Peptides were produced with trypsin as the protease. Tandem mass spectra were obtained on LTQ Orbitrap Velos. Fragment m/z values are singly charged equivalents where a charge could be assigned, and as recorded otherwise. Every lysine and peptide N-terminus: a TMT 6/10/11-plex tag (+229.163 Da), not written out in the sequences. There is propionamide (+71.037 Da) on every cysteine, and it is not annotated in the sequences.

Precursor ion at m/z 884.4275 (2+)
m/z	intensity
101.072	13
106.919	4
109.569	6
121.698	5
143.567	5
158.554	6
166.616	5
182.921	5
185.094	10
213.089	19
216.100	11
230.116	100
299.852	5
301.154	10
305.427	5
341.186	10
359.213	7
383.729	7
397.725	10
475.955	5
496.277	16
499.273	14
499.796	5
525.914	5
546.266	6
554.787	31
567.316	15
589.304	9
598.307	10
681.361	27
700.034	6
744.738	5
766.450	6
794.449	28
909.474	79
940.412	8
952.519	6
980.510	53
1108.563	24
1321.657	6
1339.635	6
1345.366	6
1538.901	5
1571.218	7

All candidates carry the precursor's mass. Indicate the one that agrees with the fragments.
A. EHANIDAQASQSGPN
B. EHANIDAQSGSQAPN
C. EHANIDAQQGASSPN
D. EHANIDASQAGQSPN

Option B, EHANIDAQSGSQAPN. How many b and y ions match? 10 for A, 12 for B, 10 for C and 9 for D.

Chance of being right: 0.99
Fragment annotation: 101.072 = imm. Q, 213.089 = y2-NH3, 216.100 = internal-QS, 230.116 = y2, 301.154 = y3, 359.213 = b1, 496.277 = b2, 546.266 = b8-NH3++, 554.787 = b8++, 567.316 = b3, 589.304 = b9-H2O++, 598.307 = b9++, 681.361 = b4, 766.450 = a5, 794.449 = b5, 909.474 = b6, 952.519 = a7, 980.510 = b7, 1108.563 = b8, 1321.657 = b11-H2O